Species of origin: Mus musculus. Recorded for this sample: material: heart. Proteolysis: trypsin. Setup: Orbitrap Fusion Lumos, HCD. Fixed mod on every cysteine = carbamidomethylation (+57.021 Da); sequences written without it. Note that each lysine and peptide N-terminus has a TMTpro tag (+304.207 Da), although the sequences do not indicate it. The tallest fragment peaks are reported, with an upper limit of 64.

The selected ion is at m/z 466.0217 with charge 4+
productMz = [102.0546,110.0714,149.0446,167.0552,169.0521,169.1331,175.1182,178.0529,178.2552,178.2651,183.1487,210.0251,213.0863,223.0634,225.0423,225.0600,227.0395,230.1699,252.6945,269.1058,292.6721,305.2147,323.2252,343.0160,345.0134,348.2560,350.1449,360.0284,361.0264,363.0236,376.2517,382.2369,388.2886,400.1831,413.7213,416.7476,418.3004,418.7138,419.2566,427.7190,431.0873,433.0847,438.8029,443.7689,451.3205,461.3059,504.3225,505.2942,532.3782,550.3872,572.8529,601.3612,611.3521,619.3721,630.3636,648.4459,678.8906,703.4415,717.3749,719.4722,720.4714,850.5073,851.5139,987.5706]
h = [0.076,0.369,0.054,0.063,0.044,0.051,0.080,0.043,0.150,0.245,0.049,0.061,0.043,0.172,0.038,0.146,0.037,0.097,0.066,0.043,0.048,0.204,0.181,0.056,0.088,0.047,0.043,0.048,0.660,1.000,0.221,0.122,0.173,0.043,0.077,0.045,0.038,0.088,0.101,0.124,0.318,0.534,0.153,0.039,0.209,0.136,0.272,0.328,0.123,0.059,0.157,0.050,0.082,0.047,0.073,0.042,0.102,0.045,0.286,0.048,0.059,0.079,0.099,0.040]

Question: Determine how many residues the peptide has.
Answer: It has 11 residues.

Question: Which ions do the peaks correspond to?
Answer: 102.0546: Imm-E, 110.0714: Imm-H, 175.1182: y1+, 305.2147: cleaved tag, 348.2560: a1+, 350.1449: int. PDH, 376.2517: b1+, 382.2369: y7+++, 418.7138: b5-H2O++, 427.7190: b5++, 438.8029: y5++, 504.3225: y6++, 505.2942: b2+, 572.8529: y7++, 630.3636: y8++, 678.8906: y9++, 717.3749: b4+

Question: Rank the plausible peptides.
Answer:
1) AEPDHMVLGKR: confident, 99%

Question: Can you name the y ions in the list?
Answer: y1, y5, y6, y7, y8 and y9.

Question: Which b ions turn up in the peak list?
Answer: b1, b2, b4 and b5.

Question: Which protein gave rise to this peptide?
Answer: Isoleucine--tRNA ligase, cytoplasmic (Iars1, Q8BU30), residues 894 to 904.